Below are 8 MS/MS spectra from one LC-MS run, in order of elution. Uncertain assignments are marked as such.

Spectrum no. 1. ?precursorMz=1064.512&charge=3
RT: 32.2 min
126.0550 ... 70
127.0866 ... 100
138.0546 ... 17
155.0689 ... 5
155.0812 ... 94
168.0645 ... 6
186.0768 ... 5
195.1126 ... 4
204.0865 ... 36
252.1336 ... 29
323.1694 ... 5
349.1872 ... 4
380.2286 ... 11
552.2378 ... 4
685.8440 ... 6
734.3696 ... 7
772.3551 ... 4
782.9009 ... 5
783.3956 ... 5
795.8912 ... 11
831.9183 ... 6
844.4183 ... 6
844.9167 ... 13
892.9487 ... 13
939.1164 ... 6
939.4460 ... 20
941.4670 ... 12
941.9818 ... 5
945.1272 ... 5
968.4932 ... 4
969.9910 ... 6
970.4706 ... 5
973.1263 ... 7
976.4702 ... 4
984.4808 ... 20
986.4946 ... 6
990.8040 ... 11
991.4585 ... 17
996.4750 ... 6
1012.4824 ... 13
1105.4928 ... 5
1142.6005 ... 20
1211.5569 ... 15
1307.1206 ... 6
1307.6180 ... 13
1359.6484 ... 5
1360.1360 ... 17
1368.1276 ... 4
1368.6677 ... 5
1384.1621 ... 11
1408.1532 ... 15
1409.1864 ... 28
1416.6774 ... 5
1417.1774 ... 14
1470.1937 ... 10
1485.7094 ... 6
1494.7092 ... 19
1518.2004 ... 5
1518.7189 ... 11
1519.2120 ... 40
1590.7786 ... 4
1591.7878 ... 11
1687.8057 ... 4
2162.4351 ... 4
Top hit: LEDLKADEKSSC[+57.0215]TLPEGTNSSPQEIDPTK at M+2
Reliability: doubtful, 35%
Measured neutral mass: 3190.514 Da (M+2 peak)
Interpreted peaks: [(795.89, "b14 2+"), (844.42, "b15 2+"), (844.92, "b15 2+ M+1"), (1360.14, "y25 2+"), (1408.15, "y26-NH3 2+"), (1416.68, "y26 2+"), (1417.18, "y26 2+ M+1"), (1590.78, "b14"), (1591.79, "b14 M+1"), (1687.81, "b15")]

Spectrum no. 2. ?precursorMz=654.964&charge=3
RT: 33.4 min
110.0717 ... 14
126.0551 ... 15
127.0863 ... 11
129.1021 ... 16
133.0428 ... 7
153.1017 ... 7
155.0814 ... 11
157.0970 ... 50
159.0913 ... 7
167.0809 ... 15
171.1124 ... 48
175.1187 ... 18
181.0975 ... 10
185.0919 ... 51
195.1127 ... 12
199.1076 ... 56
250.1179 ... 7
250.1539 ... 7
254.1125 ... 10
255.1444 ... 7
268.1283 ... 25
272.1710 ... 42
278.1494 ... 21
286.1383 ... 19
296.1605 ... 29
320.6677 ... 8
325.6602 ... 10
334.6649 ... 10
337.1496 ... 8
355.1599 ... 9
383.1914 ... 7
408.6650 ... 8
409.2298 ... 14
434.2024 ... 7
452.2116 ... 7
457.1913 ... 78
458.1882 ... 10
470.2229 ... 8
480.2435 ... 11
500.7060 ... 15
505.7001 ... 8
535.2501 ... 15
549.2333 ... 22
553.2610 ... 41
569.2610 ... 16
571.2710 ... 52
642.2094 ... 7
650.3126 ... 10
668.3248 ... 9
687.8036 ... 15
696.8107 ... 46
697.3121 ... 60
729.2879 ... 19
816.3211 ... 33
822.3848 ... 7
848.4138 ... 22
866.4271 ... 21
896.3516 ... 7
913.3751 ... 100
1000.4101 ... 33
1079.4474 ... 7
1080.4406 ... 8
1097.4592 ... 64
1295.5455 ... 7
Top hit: TPSPSTPPTPSPSC[+57.0215]C[+57.0215]HPR
Reliability: leaning, 65%
Other possibilities: PTSPSTPPTPSPSC[+57.0215]C[+57.0215]HPR (doubtful, 30%)
Measured neutral mass: 1961.870 Da
Interpreted peaks, taking the likeliest candidate: [(110.07, "immonium H"), (133.04, "immonium C(cam)"), (157.10, "internal-PS-CO"), (167.08, "internal-PS-H2O"), (171.11, "a2"), (175.12, "y1"), (181.10, "b2-H2O"), (185.09, "internal-PS"), (195.11, "internal-PP"), (199.11, "b2"), (255.14, "y2-NH3"), (268.13, "b3-H2O"), (272.17, "y2"), (278.15, "internal-TPP-H2O"), (286.14, "b3"), (296.16, "internal-TPP"), (383.19, "b4"), (408.67, "y6 2+"), (409.23, "y3"), (452.21, "b5-H2O"), (457.19, "y7 2+"), (470.22, "b5"), (480.24, "internal-PSTPP"), (500.71, "y8 2+"), (549.23, "y9 2+"), (553.26, "b6-H2O"), (569.26, "y4"), (571.27, "b6"), (642.21, "internal-PSC[+57.0215]C[+57.0215]H"), (650.31, "b7-H2O"), (668.32, "b7"), (687.80, "y12-H2O 2+"), (696.81, "y12 2+"), (697.31, "y12 2+ M+1"), (729.29, "y5"), (816.32, "y6"), (848.41, "b9-H2O"), (866.43, "b9"), (896.35, "y7-NH3"), (913.38, "y7"), (1000.41, "y8"), (1079.45, "y9-H2O"), (1080.44, "y9-NH3"), (1097.46, "y9")]

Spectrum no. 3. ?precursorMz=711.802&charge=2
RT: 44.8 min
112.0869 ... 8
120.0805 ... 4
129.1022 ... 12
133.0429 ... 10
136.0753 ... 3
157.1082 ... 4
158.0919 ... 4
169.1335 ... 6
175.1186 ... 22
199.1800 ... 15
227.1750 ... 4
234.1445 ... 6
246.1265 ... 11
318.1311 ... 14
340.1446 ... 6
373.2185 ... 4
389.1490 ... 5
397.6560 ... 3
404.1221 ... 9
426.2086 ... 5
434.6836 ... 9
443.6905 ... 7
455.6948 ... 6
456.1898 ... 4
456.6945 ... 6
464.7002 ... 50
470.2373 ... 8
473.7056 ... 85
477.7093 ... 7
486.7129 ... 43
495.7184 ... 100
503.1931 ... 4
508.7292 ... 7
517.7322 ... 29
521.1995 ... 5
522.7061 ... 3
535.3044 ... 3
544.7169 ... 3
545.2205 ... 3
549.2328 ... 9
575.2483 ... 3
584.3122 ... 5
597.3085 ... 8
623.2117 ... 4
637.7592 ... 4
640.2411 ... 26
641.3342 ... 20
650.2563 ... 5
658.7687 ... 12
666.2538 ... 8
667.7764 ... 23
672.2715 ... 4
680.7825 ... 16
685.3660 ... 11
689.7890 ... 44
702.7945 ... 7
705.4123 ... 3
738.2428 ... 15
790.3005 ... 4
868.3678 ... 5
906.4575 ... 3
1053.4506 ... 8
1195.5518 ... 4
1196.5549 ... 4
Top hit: C[+57.0215]LDPVDTPNPTR, carrying a calcium ion in place of two protons (+37.947 Da) at an undetermined site
Reliability: fairly confident, 90%
Measured neutral mass: 1421.589 Da
Interpreted peaks: [(112.09, "immonium R-NH3"), (133.04, "a1"), (157.11, "y1-H2O"), (158.09, "y1-NH3"), (175.12, "y1"), (246.13, "a2"), (373.22, "y3"), (389.15, "b3"), (470.24, "y4-NH3"), (508.73, "y9-H2O 2+"), (517.73, "y9 2+"), (575.25, "y10 2+"), (584.31, "y5"), (685.37, "y6"), (702.79, "p-H2O 2+"), (738.24, "b6")]

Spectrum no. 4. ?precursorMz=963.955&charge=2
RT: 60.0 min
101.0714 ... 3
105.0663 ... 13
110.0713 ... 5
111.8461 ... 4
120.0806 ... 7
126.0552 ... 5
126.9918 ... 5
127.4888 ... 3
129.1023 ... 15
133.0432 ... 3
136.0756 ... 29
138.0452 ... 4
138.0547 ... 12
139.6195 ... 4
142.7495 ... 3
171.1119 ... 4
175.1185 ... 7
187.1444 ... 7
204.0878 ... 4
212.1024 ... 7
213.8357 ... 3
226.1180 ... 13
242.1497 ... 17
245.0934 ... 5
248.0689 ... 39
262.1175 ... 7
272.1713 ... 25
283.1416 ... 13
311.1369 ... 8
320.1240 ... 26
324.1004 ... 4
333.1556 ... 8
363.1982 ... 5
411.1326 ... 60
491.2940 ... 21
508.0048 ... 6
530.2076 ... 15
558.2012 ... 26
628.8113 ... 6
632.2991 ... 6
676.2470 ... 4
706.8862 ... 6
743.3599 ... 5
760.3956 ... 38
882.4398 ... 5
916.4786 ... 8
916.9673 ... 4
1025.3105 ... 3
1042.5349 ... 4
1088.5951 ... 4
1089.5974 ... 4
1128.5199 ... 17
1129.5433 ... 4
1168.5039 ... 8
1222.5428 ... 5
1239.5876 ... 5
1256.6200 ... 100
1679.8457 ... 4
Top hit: SC[+57.0215]YFIPNEGVPGDSTRK
Reliability: fairly confident, 90%
PTMs: carbamidomethylation on C2
Calculated monoisotopic mass: 1925.8942 Da
Measured neutral mass: 1925.895 Da
Peptide ends: one end was not made by the enzyme
Interpreted peaks: [(120.08, "immonium F"), (129.10, "y1-H2O"), (133.04, "immonium C(cam)"), (136.08, "immonium Y"), (212.10, "internal-PN"), (248.07, "b2"), (283.14, "internal-YF-CO"), (311.14, "internal-YF"), (324.10, "internal-C[+57.0215]Y"), (411.13, "b3"), (491.29, "y4"), (530.21, "a4"), (558.20, "b4"), (628.81, "y12 2+"), (743.36, "y7-NH3"), (760.40, "y7"), (916.48, "y9"), (1239.59, "y12-NH3"), (1256.62, "y12"), (1679.85, "y15")]

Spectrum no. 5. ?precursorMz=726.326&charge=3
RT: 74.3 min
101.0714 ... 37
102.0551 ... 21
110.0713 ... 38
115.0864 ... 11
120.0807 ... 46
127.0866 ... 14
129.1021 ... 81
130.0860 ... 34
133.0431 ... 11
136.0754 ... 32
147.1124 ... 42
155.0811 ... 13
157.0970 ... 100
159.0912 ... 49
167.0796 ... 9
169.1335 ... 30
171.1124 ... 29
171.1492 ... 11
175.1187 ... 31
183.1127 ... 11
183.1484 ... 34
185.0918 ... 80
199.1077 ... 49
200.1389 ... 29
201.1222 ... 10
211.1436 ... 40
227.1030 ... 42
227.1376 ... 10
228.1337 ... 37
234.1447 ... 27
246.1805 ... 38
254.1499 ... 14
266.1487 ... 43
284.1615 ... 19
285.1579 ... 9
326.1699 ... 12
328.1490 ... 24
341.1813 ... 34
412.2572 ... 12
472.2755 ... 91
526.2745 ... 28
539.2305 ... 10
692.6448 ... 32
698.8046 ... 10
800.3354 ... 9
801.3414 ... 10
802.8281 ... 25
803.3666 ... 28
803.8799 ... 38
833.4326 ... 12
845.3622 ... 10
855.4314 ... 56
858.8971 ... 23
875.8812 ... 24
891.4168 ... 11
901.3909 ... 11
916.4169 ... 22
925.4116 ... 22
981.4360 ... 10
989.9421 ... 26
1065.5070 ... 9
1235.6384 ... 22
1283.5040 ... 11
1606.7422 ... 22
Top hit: TPEVTC[+57.0215]VVVDVSHEDPEVK and a calcium ion in place of two protons (+37.947 Da), position not fixed by the fragments
Reliability: tentative, 40%
Measured neutral mass: 2175.956 Da
Interpreted peaks: [(102.06, "immonium E"), (110.07, "immonium H"), (129.10, "y1-H2O"), (130.09, "y1-NH3"), (133.04, "immonium C(cam)"), (147.11, "y1"), (171.11, "a2"), (199.11, "b2"), (246.18, "y2"), (326.17, "internal-PEV"), (328.15, "b3"), (472.28, "y4"), (539.23, "y9 2+"), (692.64, "y18 3+"), (875.88, "y15 2+"), (916.42, "y16-H2O 2+"), (925.41, "y16 2+"), (981.44, "y17-NH3 2+"), (989.94, "y17 2+")]

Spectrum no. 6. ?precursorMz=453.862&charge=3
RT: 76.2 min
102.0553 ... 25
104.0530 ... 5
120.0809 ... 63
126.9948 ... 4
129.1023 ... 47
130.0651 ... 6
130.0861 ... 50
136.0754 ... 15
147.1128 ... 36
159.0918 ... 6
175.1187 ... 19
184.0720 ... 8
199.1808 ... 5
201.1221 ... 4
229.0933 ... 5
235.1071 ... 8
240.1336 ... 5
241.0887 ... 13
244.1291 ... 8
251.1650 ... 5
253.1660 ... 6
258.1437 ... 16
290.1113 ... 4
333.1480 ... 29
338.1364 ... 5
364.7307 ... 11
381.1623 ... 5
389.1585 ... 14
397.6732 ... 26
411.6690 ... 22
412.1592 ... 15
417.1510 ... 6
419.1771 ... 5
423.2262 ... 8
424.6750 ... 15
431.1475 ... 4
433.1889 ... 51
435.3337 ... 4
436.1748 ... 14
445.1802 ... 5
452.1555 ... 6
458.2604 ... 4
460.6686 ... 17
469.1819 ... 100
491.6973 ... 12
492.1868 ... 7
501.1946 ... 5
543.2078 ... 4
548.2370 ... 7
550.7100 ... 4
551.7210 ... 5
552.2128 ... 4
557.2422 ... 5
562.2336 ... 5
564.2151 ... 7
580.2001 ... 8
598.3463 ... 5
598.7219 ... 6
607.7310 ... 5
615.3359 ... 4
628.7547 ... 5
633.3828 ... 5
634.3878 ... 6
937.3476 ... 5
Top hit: NNLEALEDFEK and a calcium ion in place of two protons (+37.947 Da), position not fixed by the fragments
Reliability: doubtful, 30%
Measured neutral mass: 1358.564 Da
Interpreted peaks: [(102.06, "immonium E"), (120.08, "immonium F"), (129.10, "y1-H2O"), (130.09, "y1-NH3"), (147.11, "y1"), (229.09, "b2"), (258.14, "y2-H2O"), (423.23, "y3"), (501.19, "y8-NH3 2+"), (552.21, "a5"), (557.24, "y9-H2O 2+"), (580.20, "b5"), (937.35, "b8")]

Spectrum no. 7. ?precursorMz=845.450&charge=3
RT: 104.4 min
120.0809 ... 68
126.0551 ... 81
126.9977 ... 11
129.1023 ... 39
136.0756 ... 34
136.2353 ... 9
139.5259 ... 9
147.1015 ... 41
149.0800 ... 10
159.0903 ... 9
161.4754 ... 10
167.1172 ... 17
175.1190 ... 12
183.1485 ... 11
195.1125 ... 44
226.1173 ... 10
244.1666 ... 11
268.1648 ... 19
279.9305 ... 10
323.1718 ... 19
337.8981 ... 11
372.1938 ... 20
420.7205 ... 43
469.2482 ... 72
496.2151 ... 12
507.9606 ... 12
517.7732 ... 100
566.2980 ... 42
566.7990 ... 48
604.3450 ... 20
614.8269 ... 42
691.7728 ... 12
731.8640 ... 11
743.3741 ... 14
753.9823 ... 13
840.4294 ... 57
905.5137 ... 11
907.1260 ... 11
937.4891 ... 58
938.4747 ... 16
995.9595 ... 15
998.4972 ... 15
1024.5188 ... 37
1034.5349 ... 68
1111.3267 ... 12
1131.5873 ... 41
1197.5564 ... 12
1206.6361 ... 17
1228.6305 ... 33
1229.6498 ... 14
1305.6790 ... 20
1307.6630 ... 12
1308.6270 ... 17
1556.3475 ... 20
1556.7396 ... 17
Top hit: no confident match
Measured neutral mass: 2533.328 Da

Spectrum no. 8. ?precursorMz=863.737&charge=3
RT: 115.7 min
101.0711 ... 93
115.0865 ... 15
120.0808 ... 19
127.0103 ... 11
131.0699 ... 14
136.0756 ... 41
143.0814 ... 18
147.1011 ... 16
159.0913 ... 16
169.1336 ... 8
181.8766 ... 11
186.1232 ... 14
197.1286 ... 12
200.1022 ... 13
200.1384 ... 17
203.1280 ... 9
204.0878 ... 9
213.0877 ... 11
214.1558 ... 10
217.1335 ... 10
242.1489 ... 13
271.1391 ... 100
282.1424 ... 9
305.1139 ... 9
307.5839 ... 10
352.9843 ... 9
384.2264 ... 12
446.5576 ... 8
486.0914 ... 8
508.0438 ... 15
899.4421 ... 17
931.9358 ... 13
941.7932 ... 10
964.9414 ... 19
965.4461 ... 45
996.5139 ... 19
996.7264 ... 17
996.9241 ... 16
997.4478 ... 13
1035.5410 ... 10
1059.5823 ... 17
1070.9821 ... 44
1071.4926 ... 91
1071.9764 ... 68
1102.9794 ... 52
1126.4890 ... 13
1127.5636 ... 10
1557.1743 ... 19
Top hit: AAQLPDM[+15.9949]PLEELGQQVDC[+57.0215]DRMR at M+1
Reliability: doubtful, 35%
Other possibilities: AAQLPDMPLEELGQQVDC[+57.0215]DRM[+15.9949]R at M+1 (doubtful, 25%)
Measured neutral mass: 2588.189 Da (M+1 peak)
Interpreted peaks, taking the likeliest candidate: [(101.07, "immonium Q"), (115.09, "a2"), (143.08, "b2"), (271.14, "b3"), (384.23, "b4"), (1102.98, "y18 2+")]

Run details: Organisms in this study: Mycobacterium tuberculosis and Homo sapiens. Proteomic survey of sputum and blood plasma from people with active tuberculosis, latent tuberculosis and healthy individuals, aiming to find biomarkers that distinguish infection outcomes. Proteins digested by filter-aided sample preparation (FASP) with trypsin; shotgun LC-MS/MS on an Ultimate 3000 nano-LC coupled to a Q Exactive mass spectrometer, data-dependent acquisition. Conditions of this sample: extract: FASP tryptic digest. Digested with trypsin. The spectra come from Q Exactive, and fragmentation was by HCD.